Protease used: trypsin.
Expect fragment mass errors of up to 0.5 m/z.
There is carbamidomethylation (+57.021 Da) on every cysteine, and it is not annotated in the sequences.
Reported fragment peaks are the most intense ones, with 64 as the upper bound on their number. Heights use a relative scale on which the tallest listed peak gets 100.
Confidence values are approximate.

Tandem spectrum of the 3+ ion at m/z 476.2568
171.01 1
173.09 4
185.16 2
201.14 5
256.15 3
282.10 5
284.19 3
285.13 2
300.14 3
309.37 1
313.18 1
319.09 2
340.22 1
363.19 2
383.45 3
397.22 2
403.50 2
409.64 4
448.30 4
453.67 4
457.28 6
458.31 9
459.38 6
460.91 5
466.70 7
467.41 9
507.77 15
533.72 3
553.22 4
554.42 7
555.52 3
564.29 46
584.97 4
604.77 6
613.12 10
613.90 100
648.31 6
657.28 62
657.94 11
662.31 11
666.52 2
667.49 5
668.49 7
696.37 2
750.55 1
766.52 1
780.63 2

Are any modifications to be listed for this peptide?
Affirmative: a heavy SILAC label on R12.

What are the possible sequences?
ISVITFHSLEDR[Label:13C(6)15N(4)]
Reliability: confident

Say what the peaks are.
a2 at 173.09, b2 at 201.14, y7++ at 457.28, y8++ at 507.77, y9++ or b10++ at 564.29, y10++ at 613.90, y11++ at 657.28

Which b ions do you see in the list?
b2.

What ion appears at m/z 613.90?
Identity of m/z 613.90: y10++ - the last 10 residues (VITFHSLEDR), charge 2+.